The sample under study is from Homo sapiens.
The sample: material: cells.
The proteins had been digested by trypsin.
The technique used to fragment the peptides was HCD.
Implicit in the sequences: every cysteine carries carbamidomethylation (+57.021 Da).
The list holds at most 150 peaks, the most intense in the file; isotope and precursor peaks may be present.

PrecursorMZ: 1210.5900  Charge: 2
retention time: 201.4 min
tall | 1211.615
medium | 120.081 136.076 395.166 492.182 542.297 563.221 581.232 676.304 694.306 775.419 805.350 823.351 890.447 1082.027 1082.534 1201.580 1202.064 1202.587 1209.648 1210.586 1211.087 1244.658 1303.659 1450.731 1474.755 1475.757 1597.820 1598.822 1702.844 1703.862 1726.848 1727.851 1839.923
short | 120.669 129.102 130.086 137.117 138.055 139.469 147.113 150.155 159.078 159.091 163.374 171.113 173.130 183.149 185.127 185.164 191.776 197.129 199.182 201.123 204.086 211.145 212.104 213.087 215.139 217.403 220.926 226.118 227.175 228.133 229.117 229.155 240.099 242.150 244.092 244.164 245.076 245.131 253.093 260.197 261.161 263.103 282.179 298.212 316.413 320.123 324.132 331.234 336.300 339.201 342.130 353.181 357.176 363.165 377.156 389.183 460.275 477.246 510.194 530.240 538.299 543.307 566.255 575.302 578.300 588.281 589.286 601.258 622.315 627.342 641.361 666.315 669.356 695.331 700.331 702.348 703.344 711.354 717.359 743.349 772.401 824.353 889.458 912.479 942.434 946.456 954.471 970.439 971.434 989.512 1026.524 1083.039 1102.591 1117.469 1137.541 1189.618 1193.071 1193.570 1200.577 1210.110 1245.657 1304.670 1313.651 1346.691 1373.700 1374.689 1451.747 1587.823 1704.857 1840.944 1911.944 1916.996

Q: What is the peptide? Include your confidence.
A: EQHDALEFFNSLVDSLDEALK
Certainty: firm, 99%

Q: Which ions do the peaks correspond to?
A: 1210.586 [p 2+], 1211.087 [p 2+ isotope], 1201.580 [p-H2O 2+], 1202.064 [p-NH3 2+], 694.306 [b6], 1726.848 [y15], 120.081 [imm. F], 1597.820 [y14], 823.351 [b7], 775.419 [y7], 563.221 [b5-H2O], 581.232 [b5], 1450.731 [y13], 1727.851 [y15 isotope], 1082.027 [y19 2+], 805.350 [b7-H2O], 1598.822 [y14 isotope], 1082.534 [y19 2+ isotope], 890.447 [y8], 1303.659 [y12], 395.166 [b3], 676.304 [b6-H2O], 492.182 [b4-H2O], 1839.923 [y16], 460.275 [y4], 1117.469 [b9], 331.234 [y3], 1083.039 [y19 2+ 2nd isotope], 970.439 [b8], 1189.618 [y11], 989.512 [y9], 147.113 [y1], 129.102 [y1-H2O], 510.194 [b4], 1304.670 [y12 isotope], 575.302 [y5], 666.315 [a6], 201.123 [int. SL], 260.197 [y2], 253.093 [int. HD], 185.127 [int. AL], 942.434 [a8], 1102.591 [y10], 324.132 [int. HDA], 971.434 [b8 isotope], 824.353 [b7 isotope], 377.156 [b3-H2O], 717.359 [y13-NH3 2+], 1137.541 [b20 2+], 130.086 [y1-NH3], 229.117 [int. LD], 240.099 [b2-H2O], 173.130 [int. SL-CO], 245.076 [int. DE]

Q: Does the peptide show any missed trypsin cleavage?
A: No missed sites.

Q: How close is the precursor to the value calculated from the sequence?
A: Taking 1210.5844 as the calculated m/z, the error equals +4.6 ppm.